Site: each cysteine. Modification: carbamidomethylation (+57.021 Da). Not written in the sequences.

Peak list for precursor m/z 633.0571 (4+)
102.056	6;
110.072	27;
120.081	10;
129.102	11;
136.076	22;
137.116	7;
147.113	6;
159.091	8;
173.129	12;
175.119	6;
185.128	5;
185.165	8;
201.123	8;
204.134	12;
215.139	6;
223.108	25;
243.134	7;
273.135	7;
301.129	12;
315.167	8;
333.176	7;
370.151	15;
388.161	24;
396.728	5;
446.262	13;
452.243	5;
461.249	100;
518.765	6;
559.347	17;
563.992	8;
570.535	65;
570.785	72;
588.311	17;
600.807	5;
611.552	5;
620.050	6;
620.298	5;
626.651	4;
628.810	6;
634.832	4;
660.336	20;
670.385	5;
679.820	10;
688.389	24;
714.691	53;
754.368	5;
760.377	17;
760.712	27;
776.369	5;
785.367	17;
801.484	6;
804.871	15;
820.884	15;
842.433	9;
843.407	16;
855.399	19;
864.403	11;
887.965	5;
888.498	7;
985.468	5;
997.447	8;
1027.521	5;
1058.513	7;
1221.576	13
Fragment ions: 175.119 = y1 +R | 396.728 = y6^2+ | 461.249 = y7^2+ +E | 518.765 = y8^2+ +N(+0.98) | 588.311 = y14^3+ | 626.651 = y15^3+ +D | 660.336 = y16^3+ +T | 714.691 = y17^3+ +Y | 760.377 = y18^3+ +H | 570.535 = y18^4+ | 388.161 = b3 +SYH | 804.871 = b13^2+ | 452.243 = y7-H2O^2+ | 370.151 = b3-H2O | 223.108 = a2 | 173.129 = int(SL-CO) | 201.123 = int(SL) | 273.135 = int(YH-CO) | 301.129 = int(YH) | 102.056 = immonium E | 110.072 = immonium H | 120.081 = immonium F | 136.076 = immonium Y | 570.785 = y18^4+ iso1 | 760.712 = y18^3+ iso1
Likeliest peptide: SYHYTDSLLQREN(+0.98)ERNLFSR (98%)
Mods: deamidation on N13
Theoretical neutral mass: 2528.2044 Da
Mass error: -2.0 ppm
Matched intensity: 63%
Source protein: Synemin (SYNM, O15061)
Location: 341-360
Species: Homo sapiens

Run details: Derived from Homo sapiens. The sample: material: FFPE prostate tissue; extract: whole cell protein extract; method: super-SILAC spike-in, SAX fractionation, Q Exactive. Digested with trypsin. Peptide fragmentation: HCD.